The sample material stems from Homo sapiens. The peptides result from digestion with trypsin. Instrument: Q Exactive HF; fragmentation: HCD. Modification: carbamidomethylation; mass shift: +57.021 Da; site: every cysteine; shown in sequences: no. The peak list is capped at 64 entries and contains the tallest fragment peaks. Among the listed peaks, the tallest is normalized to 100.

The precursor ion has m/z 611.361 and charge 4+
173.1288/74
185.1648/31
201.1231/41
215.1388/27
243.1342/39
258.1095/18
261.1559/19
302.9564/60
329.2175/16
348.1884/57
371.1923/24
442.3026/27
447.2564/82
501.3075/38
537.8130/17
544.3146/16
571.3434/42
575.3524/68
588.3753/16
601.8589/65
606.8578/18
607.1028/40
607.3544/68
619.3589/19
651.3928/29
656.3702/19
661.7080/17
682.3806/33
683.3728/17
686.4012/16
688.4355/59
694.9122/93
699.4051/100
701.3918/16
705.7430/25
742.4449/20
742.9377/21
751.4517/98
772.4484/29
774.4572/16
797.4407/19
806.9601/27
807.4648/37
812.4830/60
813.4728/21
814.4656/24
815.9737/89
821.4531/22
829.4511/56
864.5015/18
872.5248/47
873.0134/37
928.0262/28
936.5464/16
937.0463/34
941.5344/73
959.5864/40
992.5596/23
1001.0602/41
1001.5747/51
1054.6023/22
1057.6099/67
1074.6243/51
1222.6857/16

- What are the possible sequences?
  KTVLEQLELSVKDGTILKVSNK - 99%

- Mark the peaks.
  - y2, 261.1559
- y3, 348.1884
- y4, 447.2564
- y5, 575.3524
- y6, 688.4355
- y9, 959.5864
- y10, 1074.6243
- y10++, 537.8130
- y11++, 601.8589
- y12++, 651.3928
- y13++, 694.9122
- y14++, 751.4517
- y14+++, 501.3075
- y15++, 815.9737
- y15+++, 544.3146
- y16++, 872.5248
- y17++, 936.5464
- y18++, 1001.0602
- y19++, 1057.6099
- b3, 329.2175
- b4, 442.3026
- b5, 571.3434
- b6, 699.4051
- b7, 812.4830
- b8, 941.5344
- b9, 1054.6023
- b15++, 821.4531
- y13-NH3++, 686.4012
- y14-H2O++, 742.4449
- y14-NH3++, 742.9377
- y15-H2O++, 806.9601
- y15-NH3++, 807.4648
- y17-NH3++, 928.0262
- y18-NH3++, 992.5596
- b6-NH3, 682.3806
- b11-H2O, 1222.6857
- precursor-H2O++++, 606.8578
- precursor-NH3++++, 607.1028
- int TV-CO, 173.1288
- int TV, 201.1231
- int TI, 215.1388
- int LE, 243.1342
- int EQ, 258.1095
- int LEQ, 371.1923
- precursor-NH3++++ isotope, 607.3544
- y17++ isotope, 937.0463